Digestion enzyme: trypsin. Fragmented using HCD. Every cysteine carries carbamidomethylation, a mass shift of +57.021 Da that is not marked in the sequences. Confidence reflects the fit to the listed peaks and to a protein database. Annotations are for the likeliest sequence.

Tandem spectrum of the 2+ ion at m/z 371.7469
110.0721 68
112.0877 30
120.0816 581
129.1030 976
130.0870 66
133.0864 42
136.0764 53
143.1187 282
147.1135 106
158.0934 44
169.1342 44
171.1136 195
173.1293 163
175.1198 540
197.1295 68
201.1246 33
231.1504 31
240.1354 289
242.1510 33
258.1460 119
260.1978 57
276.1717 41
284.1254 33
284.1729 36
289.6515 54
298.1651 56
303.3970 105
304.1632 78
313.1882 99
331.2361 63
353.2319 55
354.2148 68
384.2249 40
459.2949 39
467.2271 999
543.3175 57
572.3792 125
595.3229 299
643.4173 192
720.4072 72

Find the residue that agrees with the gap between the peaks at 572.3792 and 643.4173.
The match is alanine (A): gap 71.0381, residue mass 71.0371.

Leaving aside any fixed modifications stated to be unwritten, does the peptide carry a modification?
No, nothing to report.

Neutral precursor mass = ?
741.479 Da, which is the difference m/z − 1.00728 multiplied by 2.

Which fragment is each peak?
- y1, 147.11
- y2, 260.20
- y3, 331.24
- y4, 459.29
- y5, 572.38
- y6, 643.42
- b2, 171.11
- y1-H2O, 129.10
- y1-NH3, 130.09
- a2, 143.12

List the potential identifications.
VALQALK
Estimated confidence: firm

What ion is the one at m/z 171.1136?
The identity of the m/z 171.1136 peak is b2: the first 2 residues (VA), charge 1+.

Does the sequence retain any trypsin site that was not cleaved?
No missed cleavages.

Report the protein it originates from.
Charged multivesicular body protein 4 (shrb, Q8T0Q4), residues 60 to 66.

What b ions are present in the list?
b2.